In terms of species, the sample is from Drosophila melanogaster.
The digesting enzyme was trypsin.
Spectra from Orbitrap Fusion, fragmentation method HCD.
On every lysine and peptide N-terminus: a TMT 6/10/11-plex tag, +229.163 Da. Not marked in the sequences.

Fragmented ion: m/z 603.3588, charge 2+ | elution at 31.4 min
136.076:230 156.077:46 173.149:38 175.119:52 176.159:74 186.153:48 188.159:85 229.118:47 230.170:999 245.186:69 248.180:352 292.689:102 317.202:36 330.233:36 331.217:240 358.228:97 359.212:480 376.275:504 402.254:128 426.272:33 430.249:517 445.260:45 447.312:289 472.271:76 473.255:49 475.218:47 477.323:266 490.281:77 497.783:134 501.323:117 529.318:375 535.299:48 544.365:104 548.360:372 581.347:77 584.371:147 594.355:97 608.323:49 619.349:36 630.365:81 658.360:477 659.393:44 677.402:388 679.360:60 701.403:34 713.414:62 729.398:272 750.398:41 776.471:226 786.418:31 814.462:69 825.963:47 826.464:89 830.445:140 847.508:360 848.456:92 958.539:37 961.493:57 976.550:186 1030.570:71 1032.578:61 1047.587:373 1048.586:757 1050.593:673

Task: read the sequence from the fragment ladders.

Precursor (2+) at m/z 603.3588: neutral mass 1204.703 Da.

y series from the C-terminal end, starting value H2O + H+ (19.018):
y1 376.275: +357.257 = K(+229.16)
y2 477.323: +101.048 = T
y3 548.360: +71.037 = A
y4 677.402: +129.042 = E
y5 776.471: +99.069 = V
y6 847.508: +71.037 = A
Whole peptide (MH+) minus the last y ion: 358.20 = E with the terminal +229.16

The b series goes from the N-terminus, and its starting value is a proton (1.007):
b1 359.212: +358.205 = E with the terminal +229.16
b2 430.249: +71.037 = A
b3 529.318: +99.069 = V
b4 658.360: +129.042 = E
b5 729.398: +71.038 = A
b6 830.445: +101.047 = T
Delta mass, final b ion to full peptide (MH+ minus water): 357.25 = K(+229.16)

matched_peptide = EAVEATK; calculated_mass = 1204.707 Da.

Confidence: 99%
Marked peaks: y1 = 376.28, y2 = 477.32, y3 = 548.36, y4 = 677.40, y5 = 776.47, y6 = 847.51, b1 = 359.21, b2 = 430.25, b3 = 529.32, b4 = 658.36, b5 = 729.40, b6 = 830.45, y4-H2O = 659.39, a1 = 331.22, a2 = 402.25, a3 = 501.32, a4 = 630.37, a5 = 701.40, precursor-H2O++ = 594.36, int VE = 229.12, cleaved tag = 230.17